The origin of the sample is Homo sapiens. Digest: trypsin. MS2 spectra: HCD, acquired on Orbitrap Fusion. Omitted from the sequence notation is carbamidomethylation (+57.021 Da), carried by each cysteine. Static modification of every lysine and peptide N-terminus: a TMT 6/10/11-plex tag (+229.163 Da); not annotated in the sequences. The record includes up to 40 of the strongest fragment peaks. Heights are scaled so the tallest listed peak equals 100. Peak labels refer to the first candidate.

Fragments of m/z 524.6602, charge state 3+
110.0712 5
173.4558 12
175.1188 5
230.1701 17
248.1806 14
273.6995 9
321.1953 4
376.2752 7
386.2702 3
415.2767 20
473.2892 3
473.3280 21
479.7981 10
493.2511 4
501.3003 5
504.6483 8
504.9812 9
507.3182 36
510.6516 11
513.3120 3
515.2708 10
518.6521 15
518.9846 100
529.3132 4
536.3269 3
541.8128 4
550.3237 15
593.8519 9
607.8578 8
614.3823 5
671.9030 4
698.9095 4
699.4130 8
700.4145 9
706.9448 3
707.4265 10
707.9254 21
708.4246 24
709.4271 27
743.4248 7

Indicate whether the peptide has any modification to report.
Modifications to report: none.

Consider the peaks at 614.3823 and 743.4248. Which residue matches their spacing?
It works out to 129.0425, which fits glutamate (E) (residue mass 129.0426).

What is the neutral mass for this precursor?
Multiplying (m/z − 1.00728) by 3 gives a neutral mass of 1570.959 Da.

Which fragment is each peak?
y1 +K (376.2752), y2 +P (473.3280), y5++ +LSR (415.2767), y6++ +E (479.7981), y8++ +VE (593.8519), b1 +R (386.2702), b3 +VE (614.3823), b4 +E (743.4248), b7++ +LSR (550.3237), b7-NH3++ (541.8128), p-H2O+++ (518.6521), p-NH3+++ (518.9846), tag ion (230.1701)

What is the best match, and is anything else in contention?
1. RVEELSRPK 0.98

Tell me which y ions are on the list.
y1, y2, y5, y6 and y8.